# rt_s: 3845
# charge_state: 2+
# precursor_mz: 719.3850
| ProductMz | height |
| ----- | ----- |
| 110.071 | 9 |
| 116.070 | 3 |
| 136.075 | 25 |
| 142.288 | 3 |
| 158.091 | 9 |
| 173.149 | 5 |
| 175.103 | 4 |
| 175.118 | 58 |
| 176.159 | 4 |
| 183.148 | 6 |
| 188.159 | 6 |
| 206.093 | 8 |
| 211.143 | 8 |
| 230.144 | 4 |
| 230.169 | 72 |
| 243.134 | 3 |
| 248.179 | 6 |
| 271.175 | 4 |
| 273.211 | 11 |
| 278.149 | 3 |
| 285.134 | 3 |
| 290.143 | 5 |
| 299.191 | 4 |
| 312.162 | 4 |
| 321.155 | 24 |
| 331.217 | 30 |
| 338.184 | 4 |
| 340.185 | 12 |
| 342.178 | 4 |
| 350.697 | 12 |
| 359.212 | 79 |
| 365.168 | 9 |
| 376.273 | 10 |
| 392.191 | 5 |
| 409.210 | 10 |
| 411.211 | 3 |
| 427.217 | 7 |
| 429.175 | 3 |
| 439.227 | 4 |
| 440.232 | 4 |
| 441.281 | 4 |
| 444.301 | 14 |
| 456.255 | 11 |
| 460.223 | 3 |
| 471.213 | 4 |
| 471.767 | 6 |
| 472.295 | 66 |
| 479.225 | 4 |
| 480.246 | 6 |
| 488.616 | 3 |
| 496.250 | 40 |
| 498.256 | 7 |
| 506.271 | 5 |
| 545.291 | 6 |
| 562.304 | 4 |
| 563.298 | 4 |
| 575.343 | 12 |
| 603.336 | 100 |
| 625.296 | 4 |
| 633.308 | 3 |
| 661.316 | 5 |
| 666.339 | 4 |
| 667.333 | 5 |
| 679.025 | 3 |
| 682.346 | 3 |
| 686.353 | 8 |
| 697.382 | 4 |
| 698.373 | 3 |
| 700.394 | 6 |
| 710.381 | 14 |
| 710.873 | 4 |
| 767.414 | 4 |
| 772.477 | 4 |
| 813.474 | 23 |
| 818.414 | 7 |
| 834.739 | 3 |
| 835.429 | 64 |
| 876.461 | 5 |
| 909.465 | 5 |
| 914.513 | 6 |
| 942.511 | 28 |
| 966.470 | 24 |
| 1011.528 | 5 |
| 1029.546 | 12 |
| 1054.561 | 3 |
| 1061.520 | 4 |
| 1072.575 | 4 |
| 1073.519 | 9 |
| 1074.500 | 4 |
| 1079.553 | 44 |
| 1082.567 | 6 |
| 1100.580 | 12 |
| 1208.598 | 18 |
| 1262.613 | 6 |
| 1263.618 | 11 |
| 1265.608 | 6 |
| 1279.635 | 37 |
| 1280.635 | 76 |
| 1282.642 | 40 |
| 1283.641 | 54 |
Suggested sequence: (+229.16)-ELMPLESAYR, 99%
Formula: C61[13C]4H105N14[15N]O19S; Calculated mass: 1436.7536 Da; Precursor error: +1.3 ppm; Share of listed intensity explained: 62%; Cleavages seen: 9 of 9; Measured neutral mass: 1436.755 Da; Order not shown by the fragments: none
Fragment matches: 175.118 -> y_1; 338.184 -> y_2; 496.250 -> y_4; 625.296 -> y_5; 835.429 -> y_7; 966.470 -> y_8; 1079.553 -> y_9; 359.212 -> b_1; 472.295 -> b_2; 603.336 -> b_3; 700.394 -> b_4; 813.474 -> b_5; 942.511 -> b_6; 1029.546 -> b_7; 1100.580 -> b_8; 158.091 -> y_1-NH3; 321.155 -> y_2-NH3; 392.191 -> y_3-NH3; 479.225 -> y_4-NH3; 409.210 -> y_7-H2O++; 1011.528 -> b_7-H2O; 1082.567 -> b_8-H2O; 331.217 -> a_1; 444.301 -> a_2; 575.343 -> a_3; 914.513 -> a_6; 710.381 -> parent-H2O++; 710.873 -> parent-NH3++; 183.148 -> int PL-CO; 211.143 -> int PL; 243.134 -> int LE; 340.185 -> int PLE; 427.217 -> int PLES; 498.256 -> int PLESA; 661.316 -> int PLESAY; 136.075 -> Y immonium; 230.169 -> tag ion

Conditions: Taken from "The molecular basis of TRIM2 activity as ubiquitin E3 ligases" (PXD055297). The study covers Homo sapiens and Mus musculus. Sample details: method: TMT isobaric labelling, high pH reversed-phase fractionation, nanoLC-MS/MS DDA; fraction: fraction 10. The protease used was trypsin. Dissociation method: HCD.